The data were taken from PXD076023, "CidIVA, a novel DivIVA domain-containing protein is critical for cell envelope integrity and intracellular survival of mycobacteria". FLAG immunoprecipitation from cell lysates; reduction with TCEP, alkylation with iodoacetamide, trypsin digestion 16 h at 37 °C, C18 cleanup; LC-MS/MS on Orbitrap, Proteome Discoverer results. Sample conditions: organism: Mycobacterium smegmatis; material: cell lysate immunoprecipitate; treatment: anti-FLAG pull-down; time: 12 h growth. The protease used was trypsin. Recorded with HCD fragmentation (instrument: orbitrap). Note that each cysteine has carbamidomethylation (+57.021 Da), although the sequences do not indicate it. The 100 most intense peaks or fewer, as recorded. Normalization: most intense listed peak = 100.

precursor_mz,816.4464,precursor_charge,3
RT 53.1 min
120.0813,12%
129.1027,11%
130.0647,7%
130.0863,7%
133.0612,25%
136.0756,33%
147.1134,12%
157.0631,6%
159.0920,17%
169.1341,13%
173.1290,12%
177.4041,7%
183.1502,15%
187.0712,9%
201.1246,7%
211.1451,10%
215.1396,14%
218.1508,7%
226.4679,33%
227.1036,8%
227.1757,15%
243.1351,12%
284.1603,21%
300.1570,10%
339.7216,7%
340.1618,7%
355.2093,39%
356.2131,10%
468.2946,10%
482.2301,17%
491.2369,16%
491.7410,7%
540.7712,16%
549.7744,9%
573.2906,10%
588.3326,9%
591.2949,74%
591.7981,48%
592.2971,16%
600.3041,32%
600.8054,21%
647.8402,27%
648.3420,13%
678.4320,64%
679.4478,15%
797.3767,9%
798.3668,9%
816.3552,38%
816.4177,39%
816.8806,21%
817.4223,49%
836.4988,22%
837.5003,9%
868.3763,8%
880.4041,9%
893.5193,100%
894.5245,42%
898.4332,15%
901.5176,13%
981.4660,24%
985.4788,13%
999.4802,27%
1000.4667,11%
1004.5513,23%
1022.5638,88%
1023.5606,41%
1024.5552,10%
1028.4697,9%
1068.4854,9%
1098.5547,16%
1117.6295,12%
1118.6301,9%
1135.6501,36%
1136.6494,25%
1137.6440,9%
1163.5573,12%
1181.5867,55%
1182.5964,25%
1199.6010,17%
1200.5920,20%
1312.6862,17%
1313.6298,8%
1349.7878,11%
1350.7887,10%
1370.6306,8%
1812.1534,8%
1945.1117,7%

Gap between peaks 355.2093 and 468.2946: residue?
The spacing comes out at 113.0853. That corresponds to leucine or isoleucine (L/I), residue mass 113.0841.

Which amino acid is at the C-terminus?
It is lysine (K).

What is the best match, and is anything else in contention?
LPIGDDWTTVTLLEGGTPLIHAK, 0.95

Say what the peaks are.
147.1134 → y1
218.1508 → y2
355.2093 → y3
468.2946 → y4
678.4320 → y6
339.7216 → y6 2+
836.4988 → y8
893.5193 → y9
1022.5638 → y10
1135.6501 → y11
1349.7878 → y13
211.1451 → b2
797.3767 → b7
898.4332 → b8
999.4802 → b9
1098.5547 → b10
1199.6010 → b11
1312.6862 → b12
129.1027 → y1-H2O
130.0863 → y1-NH3
201.1246 → y2-NH3
1004.5513 → y10-H2O
1117.6295 → y11-H2O
981.4660 → b9-H2O
1181.5867 → b11-H2O
183.1502 → a2
187.0712 → int(EG)
215.1396 → int(TL)
227.1757 → int(LL)
243.1351 → int(LE)
300.1570 → int(LEG)
159.0920 → imm(W)
356.2131 → y3 M+1
837.5003 → y8 M+1
894.5245 → y9 M+1
1023.5606 → y10 M+1
1024.5552 → y10 M+2
1118.6301 → y11-H2O M+1
1136.6494 → y11 M+1
1137.6440 → y11 M+2
1182.5964 → b11-H2O M+1
1350.7887 → y13 M+1